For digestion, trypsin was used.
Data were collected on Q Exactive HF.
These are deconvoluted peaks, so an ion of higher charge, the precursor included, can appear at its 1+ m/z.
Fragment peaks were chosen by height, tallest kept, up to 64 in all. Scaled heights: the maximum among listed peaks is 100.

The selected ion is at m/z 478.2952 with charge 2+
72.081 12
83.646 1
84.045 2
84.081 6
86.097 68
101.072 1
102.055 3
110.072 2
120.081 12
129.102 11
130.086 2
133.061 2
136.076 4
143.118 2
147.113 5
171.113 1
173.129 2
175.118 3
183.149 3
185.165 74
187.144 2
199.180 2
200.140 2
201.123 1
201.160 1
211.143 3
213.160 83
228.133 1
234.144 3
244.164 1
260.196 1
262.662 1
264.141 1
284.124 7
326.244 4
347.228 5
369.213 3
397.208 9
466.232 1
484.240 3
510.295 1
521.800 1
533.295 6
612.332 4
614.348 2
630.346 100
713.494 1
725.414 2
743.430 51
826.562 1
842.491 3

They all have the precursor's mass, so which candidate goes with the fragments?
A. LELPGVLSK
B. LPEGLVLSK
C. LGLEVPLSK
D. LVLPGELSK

(D)
The b and y ions that match come to 5 for A, 7 for B, 5 for C and 9 for D.

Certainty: almost certain
Identified fragments:
mz,ion
72.081,V immonium
84.045,E-H2O immonium
84.081,K-NH3 immonium
86.097,L/I immonium
102.055,E immonium
129.102,y1-H2O
130.086,y1-NH3
147.113,y1
173.129,internal LS-CO
183.149,internal LP-CO
185.165,a2
201.123,internal LS
211.143,internal LP
213.160,b2
234.144,y2
284.124,internal PGE
326.244,b3
347.228,y3
397.208,internal LPGE
484.240,internal PGELS
533.295,y5
612.332,y6-H2O
630.346,y6
725.414,y7-H2O
743.430,y7
842.491,y8